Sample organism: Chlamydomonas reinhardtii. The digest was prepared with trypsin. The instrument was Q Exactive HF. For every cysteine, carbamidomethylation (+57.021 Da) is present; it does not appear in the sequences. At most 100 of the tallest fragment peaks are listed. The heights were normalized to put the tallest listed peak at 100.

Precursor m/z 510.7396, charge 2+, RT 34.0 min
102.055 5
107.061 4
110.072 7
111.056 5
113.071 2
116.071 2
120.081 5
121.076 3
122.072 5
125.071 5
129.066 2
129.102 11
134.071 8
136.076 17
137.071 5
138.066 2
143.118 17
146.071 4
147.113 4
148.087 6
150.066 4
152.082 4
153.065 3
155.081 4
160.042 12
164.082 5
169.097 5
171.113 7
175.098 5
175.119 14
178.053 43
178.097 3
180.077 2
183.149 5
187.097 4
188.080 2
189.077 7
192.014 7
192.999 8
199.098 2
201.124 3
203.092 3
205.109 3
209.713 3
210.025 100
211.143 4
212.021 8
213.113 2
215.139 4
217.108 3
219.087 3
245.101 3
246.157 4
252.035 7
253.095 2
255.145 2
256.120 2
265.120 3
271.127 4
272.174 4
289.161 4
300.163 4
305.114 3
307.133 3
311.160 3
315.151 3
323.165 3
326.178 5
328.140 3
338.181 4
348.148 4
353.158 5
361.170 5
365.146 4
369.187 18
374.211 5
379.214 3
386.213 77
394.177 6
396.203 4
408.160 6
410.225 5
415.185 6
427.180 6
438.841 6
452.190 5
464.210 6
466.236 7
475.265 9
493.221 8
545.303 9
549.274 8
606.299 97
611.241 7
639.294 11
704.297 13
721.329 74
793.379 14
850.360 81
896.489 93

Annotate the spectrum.
mz,ion
175.119,y1
289.161,y3
386.213,y4
549.274,y5
606.299,y6
721.329,y7
361.170,y7++
850.360,y8
171.113,b2
415.185,b4
369.187,y4-NH3
704.297,y7-NH3
143.118,a2
155.081,internal PG
102.055,imm(E)
136.076,imm(Y)

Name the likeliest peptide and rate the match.
GLEN(deam)GYPGGR
How sure: 99%
Close rivals: none found

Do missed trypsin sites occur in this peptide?
Count: 0.

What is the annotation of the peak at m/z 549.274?
At m/z 549.274 the ion is y5, which denotes the last 5 residues (YPGGR), charge 1+.

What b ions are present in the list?
b2 and b4.